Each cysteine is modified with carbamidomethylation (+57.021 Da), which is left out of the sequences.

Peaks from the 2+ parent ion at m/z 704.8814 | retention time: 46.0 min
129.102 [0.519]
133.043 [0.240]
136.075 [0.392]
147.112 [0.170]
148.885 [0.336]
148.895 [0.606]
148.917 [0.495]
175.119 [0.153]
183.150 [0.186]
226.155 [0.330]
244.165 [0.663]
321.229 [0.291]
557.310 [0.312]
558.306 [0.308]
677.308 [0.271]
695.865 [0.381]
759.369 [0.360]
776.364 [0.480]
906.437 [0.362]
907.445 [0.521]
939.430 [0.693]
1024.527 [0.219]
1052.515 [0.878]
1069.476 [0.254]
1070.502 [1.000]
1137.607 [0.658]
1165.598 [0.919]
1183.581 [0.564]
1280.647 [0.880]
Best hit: RYQNDVYLLPK
Confidence: very strong, 99%
Modified residues: none
Formula: C65H101N17O18
Calculated monoisotopic mass: 1407.7510 Da
Precursor error: -2.0 ppm
Share of listed intensity explained: 42%
Cleavages seen: 5 of 10
Protein match: Adenosylhomocysteinase (TGME49_225050, S8F0L4)
Organism: Toxoplasma gondii
Order taken from the database: R1-V6
Annotated peaks: 129.102 is y(1)-H2O, 136.075 is Y immonium, 147.112 is y(1), 226.155 is y(2)-H2O, 244.165 is y(2), 776.364 is b(6), 939.430 is b(7), 1052.515 is b(8), 1137.607 is a(9), 1165.598 is b(9)

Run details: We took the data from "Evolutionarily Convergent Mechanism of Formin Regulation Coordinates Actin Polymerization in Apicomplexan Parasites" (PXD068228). The sample was taken from Toxoplasma gondii ME49. Proteins were digested with trypsin. The mass spectrometer used for acquisition was Orbitrap Eclipse.